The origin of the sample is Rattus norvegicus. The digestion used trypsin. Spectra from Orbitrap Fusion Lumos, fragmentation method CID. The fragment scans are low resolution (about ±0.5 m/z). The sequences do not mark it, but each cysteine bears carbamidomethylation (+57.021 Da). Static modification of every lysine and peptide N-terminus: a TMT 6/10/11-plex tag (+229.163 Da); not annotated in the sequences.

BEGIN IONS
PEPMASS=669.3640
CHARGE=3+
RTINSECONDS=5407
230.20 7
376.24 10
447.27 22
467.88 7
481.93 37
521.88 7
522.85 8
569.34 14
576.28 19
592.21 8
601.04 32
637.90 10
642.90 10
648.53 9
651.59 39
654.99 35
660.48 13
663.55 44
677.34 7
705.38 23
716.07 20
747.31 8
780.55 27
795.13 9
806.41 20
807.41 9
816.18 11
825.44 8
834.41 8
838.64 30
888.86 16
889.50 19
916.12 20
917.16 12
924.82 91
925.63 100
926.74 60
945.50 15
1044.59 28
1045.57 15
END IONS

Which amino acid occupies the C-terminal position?
K, that is, lysine.

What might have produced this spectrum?
TSSTAERPLEEEAK, probability 99%

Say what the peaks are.
376.24 [y1] | 447.27 [y2] | 467.88 [y10+++] | 481.93 [b7++] | 522.85 [y7++] | 576.28 [y3] | 601.04 [y8++] | 651.59 [b10++] | 663.55 [precursor-H2O+++] | 677.34 [b5] | 705.38 [y4] | 716.07 [b11++] | 780.55 [b12++] | 795.13 [y12++] | 806.41 [b6] | 807.41 [b6 iso1] | 816.18 [b13++] | 834.41 [y5] | 838.64 [y13++] | 945.50 [b7-NH3] | 1044.59 [y7] | 1045.57 [y7 iso1]

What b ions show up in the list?
b5, b6, b7, b10, b11, b12 and b13.

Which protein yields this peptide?
Glycerate kinase (Glyctk, Q0VGK3), residues 360 to 373.

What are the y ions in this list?
y1, y2, y3, y4, y5, y7, y8, y10, y12 and y13.

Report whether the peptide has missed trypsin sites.
None present.